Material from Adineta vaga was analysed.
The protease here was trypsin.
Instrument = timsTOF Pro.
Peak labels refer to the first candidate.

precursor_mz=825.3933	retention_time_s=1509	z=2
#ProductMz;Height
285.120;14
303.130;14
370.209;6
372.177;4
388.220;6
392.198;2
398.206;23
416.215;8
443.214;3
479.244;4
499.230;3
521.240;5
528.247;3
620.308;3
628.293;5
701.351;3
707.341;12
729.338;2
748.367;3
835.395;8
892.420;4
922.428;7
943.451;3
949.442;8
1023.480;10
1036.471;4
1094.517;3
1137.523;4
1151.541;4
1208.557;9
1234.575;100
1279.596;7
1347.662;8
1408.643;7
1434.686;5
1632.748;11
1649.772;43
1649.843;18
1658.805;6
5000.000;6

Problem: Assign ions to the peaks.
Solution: 392.198 = y3+ +MNK | 521.240 = y4+ +E | 620.308 = y5+ +V | 748.367 = y6+ +Q | 835.395 = y7+ +S | 922.428 = y8+ +S | 1023.480 = y9+ +T | 1094.517 = y10+ +A | 1151.541 = y11+ +G | 1208.557 = y12+ +G | 1279.596 = y13+ +A | 1408.643 = y14+ +E

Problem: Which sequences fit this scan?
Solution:
1. LQEAGGATSSQVEMNK: 0.99

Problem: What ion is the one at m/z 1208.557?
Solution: The ion at m/z 1208.557 is y12+, corresponding to the last 12 residues (GGATSSQVEMNK), charge 1+.

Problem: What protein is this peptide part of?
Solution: Myosin heavy chain (QVE165_LOCUS18469, A0A814LPC1, Adineta steineri), residues 1158 to 1173; it is shared, with other genes numbering 4.

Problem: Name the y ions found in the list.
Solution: y3, y4, y5, y6, y7, y8, y9, y10, y11, y12, y13 and y14.

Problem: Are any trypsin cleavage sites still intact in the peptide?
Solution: It has none.